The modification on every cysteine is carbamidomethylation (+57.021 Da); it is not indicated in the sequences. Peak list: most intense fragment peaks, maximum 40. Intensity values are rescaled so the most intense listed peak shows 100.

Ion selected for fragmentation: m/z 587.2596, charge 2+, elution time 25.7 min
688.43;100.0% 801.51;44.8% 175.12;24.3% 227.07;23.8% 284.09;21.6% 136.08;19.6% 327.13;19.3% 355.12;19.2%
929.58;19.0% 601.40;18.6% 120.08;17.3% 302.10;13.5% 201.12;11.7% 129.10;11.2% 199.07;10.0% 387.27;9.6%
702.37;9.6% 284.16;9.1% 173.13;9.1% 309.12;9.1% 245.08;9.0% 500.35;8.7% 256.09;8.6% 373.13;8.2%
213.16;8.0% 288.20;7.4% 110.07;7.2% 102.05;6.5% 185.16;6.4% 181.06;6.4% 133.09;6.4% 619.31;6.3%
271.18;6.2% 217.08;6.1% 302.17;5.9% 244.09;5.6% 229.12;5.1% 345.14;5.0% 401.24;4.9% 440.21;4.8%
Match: EDYFPDLM(+15.99)K
Match confidence: 0.90
Other candidates: -
Modifications: oxidation on M8
Chemical formula: C53H76N10O18S
Monoisotopic mass: 1172.5060 Da
Matched intensity: 18%
Bonds covered: 2 of 8
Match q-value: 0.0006
Protein: Actin-histidine N-methyltransferase (Setd3, Q91WC0)
Residues: 76-84
Protein's organism: Mus musculus
Precursor neutral mass: 1172.505 Da
Residues the ladder does not order: E1-D2, Y3-F4, P5-K9
Labelled peaks:
102.05	a1
120.08	immonium F
129.10	y1-H2O
136.08	immonium Y
217.08	a2
227.07	b2-H2O
245.08	b2
619.31	y5
Looks chimeric with: EDGAISTIVLR/2 at m/z 587.33, with y1 175.12, y2 288.20, b3 302.10, b4 373.13, y3 387.27, y4 500.35, y5 601.40, y6 688.43, y7 801.51, y9 929.58

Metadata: Sample source (organism): Mus musculus. Proteolysis: trypsin. Mass spectrometer: Q Exactive HF.